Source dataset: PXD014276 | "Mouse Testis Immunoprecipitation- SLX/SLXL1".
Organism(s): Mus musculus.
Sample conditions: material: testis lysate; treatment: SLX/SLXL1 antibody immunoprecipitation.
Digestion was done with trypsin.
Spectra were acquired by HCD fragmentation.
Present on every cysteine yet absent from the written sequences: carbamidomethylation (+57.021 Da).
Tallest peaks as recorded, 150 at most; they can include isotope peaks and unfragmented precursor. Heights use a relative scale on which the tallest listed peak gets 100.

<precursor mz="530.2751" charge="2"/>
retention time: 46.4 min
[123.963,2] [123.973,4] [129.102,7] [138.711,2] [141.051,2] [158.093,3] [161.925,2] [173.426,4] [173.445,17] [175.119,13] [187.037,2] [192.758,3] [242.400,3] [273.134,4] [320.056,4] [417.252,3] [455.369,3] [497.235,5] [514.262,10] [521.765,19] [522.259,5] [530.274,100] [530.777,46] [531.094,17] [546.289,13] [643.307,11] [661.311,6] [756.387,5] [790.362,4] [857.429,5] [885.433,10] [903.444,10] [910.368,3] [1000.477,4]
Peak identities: 158.093 y1-NH3+, 175.119 y1+, 417.252 y3+, 497.235 b4-NH3+, 514.262 b4+, 521.765 prec-NH3++, 530.274 prec++, 530.777 prec++ 13C, 546.289 y4+, 643.307 b5+, 661.311 y5+, 756.387 b6+, 790.362 y6+, 885.433 b7+, 903.444 y7+
Leading candidate: RLEDEIER
Est. probability: 99%
Mods: none
Explained intensity: 73%
Bond coverage: 7 of 7
Protein match: TBC1 domain family member 31 (Tbc1d31, Q6NXY1)
Location: 794-801
Taxon: Mus musculus
Precursor neutral mass: 1058.536 Da
Residues whose order the peaks leave open: none